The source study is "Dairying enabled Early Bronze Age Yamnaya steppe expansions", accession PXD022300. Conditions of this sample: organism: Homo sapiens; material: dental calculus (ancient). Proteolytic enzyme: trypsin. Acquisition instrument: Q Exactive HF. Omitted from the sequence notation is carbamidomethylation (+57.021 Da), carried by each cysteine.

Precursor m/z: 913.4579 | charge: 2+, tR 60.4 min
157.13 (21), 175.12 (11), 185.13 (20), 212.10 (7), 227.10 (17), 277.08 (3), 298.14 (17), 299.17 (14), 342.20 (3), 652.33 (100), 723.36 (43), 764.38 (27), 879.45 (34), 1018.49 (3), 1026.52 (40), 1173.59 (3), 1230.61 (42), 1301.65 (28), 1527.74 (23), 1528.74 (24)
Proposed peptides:
- AINPEAGFFGVAPGTSYK - very strong, 99%
Modifications: none
Molecular formula: C85H124N20O25
Calculated monoisotopic mass: 1824.9046 Da
Explained intensity: 96%
Bonds covered: 9 of 17
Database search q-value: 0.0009
Neutral mass: 1824.901 Da
Residues the ladder does not order: A1-I2, P4-E5, G10-V11, P13-K18
Ion assignments: a2 at 157.13; b2 at 185.13; int NP at 212.10; int PE at 227.10; int PEA at 298.14; b3 at 299.17; y6 at 652.33; y7 at 723.36; y15²⁺ at 764.38; y9 at 879.45; y10 at 1026.52; y11 at 1173.59; y12 at 1230.61; y13 at 1301.65; y15 at 1527.74; y15 M+1 at 1528.74